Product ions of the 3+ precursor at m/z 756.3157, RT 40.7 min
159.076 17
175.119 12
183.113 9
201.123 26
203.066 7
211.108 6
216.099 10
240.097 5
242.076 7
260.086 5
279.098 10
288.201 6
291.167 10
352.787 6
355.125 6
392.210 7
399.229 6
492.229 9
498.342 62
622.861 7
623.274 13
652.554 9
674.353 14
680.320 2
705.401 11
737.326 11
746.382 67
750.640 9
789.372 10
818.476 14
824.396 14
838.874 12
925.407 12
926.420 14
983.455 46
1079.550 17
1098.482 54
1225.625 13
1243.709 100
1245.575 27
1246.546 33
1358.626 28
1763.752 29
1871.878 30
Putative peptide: SAGSDSSDSDLFDGHDEEQIR (0.99)
PTMs: none; Mass error: -0.2 ppm; Matched intensity: 34%; Measured neutral mass: 2265.925 Da; Residues the ladder does not order: S1-A2, S4-D5, S6-S9, E17-Q19
Matched peaks: b_2 (159.076), y_1 (175.119), b_3 (216.099), int. GSD-H2O (242.076), int. GSD (260.086), y_2 (288.201), y_3-NH3 (399.229), y_8 2+ (492.229), y_10 2+ (623.274), y_5 (674.353), y_12 2+ (737.326), parent-NH3 3+ (750.640), y_6 (789.372), y_16 2+ (925.407), y_7 (926.420), y_8 (983.455), y_9 (1098.482), y_11 (1358.626)

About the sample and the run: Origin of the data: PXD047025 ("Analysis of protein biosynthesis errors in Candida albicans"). Species of origin: Candida albicans. Glass-bead lysis, then 12% SDS-PAGE with 8 gel fractions per lane and in-gel tryptic digestion. C18 nanoLC with a 92 min gradient on a Q Exactive, DDA top-10 HCD. Reinjections used exclusion lists of the most abundant peptides. Experimental condition: strain: T0; genotype: wild type; material: cells; medium: YPD; time: exponential phase (OD 1.0-1.5). The enzyme used for digestion was trypsin. The peptides were measured on Q Exactive.